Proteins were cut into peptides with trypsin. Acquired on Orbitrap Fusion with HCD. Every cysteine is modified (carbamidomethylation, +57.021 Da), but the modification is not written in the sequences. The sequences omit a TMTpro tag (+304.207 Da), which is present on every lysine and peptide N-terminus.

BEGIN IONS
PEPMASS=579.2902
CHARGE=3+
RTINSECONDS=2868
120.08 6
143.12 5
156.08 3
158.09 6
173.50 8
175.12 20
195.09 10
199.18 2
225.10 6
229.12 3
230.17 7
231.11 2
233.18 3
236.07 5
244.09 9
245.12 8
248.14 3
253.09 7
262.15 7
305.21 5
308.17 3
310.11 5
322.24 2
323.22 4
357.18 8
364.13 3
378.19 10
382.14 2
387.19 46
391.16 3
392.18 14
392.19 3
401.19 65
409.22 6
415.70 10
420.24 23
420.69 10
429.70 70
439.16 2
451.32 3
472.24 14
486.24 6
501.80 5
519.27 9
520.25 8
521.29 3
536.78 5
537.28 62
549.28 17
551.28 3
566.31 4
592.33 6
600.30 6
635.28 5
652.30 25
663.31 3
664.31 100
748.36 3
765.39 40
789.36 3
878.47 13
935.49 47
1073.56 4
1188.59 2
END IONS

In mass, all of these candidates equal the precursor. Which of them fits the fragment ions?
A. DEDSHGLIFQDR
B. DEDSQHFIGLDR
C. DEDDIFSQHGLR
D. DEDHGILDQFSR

Chosen: D (DEDHGILDQFSR). How many b and y ions match? 5 for A, 5 for B, 5 for C and 16 for D.

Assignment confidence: 0.99
Assigned peaks:
- 120.08: imm F
- 158.09: y1-NH3
- 175.12: y1
- 195.09: internal-HG
- 225.10: internal-DH-CO
- 229.12: internal-LD
- 244.09: internal-DQ
- 245.12: y2-NH3
- 253.09: internal-DH
- 262.15: y2
- 305.21: intact tag
- 308.17: internal-HGI
- 310.11: internal-DHG
- 357.18: internal-LDQ
- 364.13: internal-EDH-H2O
- 382.14: internal-EDH
- 391.16: internal-DQF
- 392.18: b4-H2O^2
- 392.19: y3-NH3
- 401.19: b4^2
- 409.22: y3
- 420.24: b1
- 420.69: b5-H2O^2
- 429.70: b5^2
- 439.16: internal-EDHG
- 486.24: b6^2
- 519.27: y4-H2O
- 520.25: y4-NH3
- 521.29: a2
- 536.78: y9^2
- 537.28: y4
- 549.28: b2
- 600.30: b8^2
- 635.28: y5-NH3
- 652.30: y5
- 664.31: b3
- 748.36: y6-NH3
- 765.39: y6
- 878.47: y7
- 935.49: y8